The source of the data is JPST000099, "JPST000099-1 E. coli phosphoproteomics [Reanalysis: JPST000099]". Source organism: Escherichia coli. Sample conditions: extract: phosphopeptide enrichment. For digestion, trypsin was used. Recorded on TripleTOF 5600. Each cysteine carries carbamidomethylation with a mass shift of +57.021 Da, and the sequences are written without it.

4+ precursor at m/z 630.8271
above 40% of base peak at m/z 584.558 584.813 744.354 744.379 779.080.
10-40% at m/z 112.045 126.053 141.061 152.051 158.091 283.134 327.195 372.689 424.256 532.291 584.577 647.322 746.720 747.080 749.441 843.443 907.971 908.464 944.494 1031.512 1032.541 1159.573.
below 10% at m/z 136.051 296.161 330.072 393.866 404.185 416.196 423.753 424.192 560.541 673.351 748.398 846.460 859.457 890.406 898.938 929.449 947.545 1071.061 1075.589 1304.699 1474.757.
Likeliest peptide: NAPPPTKPVETQTQSTVPDKNDR
Conf.: 0.99
Could also be: none found
Modifications: none
Cleavages seen: 13 of 22
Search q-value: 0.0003
Protein match: LPS-assembly lipoprotein LptM (lptM, P0ADN8)
Protein's organism: Escherichia coli
Explained peaks: 158.091 (a2), 283.134 (b3), 296.161 (internal PPT), 372.689 (y6^2), 404.185 (y3), 424.256 (internal PPTK), 532.291 (y4), 584.558 (y21^4), 584.813 (y21^4 iso1), 647.322 (y5), 744.354 (y6), 744.379 (b21^3), 746.720 (y20^3), 779.080 (y21^3), 843.443 (y7), 898.938 (y16-H2O^2), 907.971 (y16^2), 944.494 (y8), 1031.512 (y9), 1071.061 (y19^2), 1159.573 (y10)